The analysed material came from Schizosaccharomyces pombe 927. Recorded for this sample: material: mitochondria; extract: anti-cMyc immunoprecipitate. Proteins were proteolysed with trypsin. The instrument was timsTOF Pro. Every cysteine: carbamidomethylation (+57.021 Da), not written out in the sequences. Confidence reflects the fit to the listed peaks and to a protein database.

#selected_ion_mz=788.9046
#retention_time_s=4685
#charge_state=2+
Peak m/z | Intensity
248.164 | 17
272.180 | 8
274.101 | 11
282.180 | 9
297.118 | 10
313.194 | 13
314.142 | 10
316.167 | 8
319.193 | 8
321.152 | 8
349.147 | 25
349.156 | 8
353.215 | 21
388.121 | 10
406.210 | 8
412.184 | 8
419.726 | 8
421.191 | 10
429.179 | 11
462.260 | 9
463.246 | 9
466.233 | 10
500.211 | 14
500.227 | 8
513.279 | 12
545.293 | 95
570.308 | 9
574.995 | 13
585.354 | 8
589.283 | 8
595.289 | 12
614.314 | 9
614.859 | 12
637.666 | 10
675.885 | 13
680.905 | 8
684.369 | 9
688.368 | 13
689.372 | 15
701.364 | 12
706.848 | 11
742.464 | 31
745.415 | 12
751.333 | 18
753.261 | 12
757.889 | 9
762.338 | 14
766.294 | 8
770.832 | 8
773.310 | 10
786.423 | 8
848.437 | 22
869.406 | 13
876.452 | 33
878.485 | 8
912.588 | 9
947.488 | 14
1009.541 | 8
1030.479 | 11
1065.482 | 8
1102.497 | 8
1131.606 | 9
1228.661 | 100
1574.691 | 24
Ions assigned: 1228.66 = y12, 545.29 = y5, 876.45 = y8, 349.15 = b3, 248.16 = y2, 947.49 = y9, 500.21 = b5-17, 688.37 = y13(2+), 745.42 = y7, 701.36 = b7, 429.18 = b4-17, 282.18 = internal PAL, 1131.61 = y11, 316.17 = internal FPA, 321.15 = a3, 319.19 = y3
Rank 1: SNFPALAMTVPEATK, probability 99%
Modified residues: none | Elemental formula: C70H113N17O22S | Precursor error: -1.3 ppm | Intensity explained: 42% | Source protein: Large ribosomal subunit protein uL1m (mrpl1, Q9P6M9) | Observed mass: 1575.795 Da